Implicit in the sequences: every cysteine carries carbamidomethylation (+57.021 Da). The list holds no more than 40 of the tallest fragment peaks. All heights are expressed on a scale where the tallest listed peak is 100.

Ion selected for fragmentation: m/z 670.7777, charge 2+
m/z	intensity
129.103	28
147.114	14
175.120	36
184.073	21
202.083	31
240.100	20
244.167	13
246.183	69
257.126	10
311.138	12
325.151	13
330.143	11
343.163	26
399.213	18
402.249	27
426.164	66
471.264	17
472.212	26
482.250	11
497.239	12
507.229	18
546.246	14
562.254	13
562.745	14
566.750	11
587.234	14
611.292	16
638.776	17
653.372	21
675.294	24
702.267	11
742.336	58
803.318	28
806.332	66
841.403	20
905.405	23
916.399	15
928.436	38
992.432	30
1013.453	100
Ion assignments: 175.120 y1 +R | 399.213 y3 +SH | 546.246 y4 +M(ox) | 675.294 y5 +E | 806.332 y6 +M | 905.405 y7 +V | 992.432 y8 +S | 202.083 b3 +GSG | 482.250 y4-CH4SO | 611.292 y5-CH4SO | 742.336 y6-CH4SO | 841.403 y7-CH4SO | 928.436 y8-CH4SO | 184.073 b3-H2O | 638.776 parent-CH4SO^2
Assignment: GSGM(ox)SVMEM(ox)SHR
Conf.: 99%
PTMs: oxidation on M4 and oxidation on M9
Precursor mass error: +6.7 ppm
Share of listed intensity explained: 41%
Order not shown by the fragments: G1-G3, S10-H11

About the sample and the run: Organism: Arabidopsis thaliana. Recorded for this sample: strain: Col-0; genotype: wild type; material: seedlings (cotyledons); treatment: lincomycin; time: 6 days after sowing; extract: soluble protein fraction. For digestion, trypsin was used. Mass spectrometer used: Q Exactive.